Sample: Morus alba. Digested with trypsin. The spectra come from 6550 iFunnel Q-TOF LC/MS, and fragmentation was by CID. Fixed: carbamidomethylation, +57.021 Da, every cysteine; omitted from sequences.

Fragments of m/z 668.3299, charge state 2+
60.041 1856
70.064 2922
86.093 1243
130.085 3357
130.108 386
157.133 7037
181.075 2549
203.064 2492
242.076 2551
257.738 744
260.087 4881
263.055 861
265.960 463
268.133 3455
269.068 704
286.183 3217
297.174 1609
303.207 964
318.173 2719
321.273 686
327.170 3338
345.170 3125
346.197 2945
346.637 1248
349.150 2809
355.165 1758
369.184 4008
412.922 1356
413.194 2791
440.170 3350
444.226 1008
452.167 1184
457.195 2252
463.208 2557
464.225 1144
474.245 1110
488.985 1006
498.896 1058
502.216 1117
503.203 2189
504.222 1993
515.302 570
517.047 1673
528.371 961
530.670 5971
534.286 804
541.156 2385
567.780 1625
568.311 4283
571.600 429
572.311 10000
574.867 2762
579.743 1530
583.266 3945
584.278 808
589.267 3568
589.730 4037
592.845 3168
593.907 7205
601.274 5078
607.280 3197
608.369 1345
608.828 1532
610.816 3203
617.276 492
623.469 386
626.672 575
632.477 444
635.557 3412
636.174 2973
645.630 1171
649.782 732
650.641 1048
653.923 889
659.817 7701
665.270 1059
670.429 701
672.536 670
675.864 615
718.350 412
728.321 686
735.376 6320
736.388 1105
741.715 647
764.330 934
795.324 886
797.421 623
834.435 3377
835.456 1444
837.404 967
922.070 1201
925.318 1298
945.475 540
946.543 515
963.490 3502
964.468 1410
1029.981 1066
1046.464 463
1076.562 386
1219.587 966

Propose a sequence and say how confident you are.
DSGLEVYGPDRK
Confidence: 0.99

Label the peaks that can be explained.
imm. P: 70.064
y1-NH3: 130.085
b2: 203.064
b3-H2O: 242.076
b3: 260.087
y2-NH3: 286.183
b4-H2O: 355.165
internal PDR: 369.184
b5: 502.216
y4: 515.302
y5: 572.311
b6-H2O: 583.266
b6: 601.274
y11++: 610.816
p-NH3++: 659.817
y6-NH3: 718.350
y6: 735.376
y7: 834.435
y8-H2O: 945.475
y8: 963.490
y9: 1076.562

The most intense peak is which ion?
At m/z 572.311: y5, corresponding to the last 5 residues (GPDRK), charge 1+.

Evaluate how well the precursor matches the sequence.
From the calculated m/z, 668.3306, an error of -1.0 ppm follows.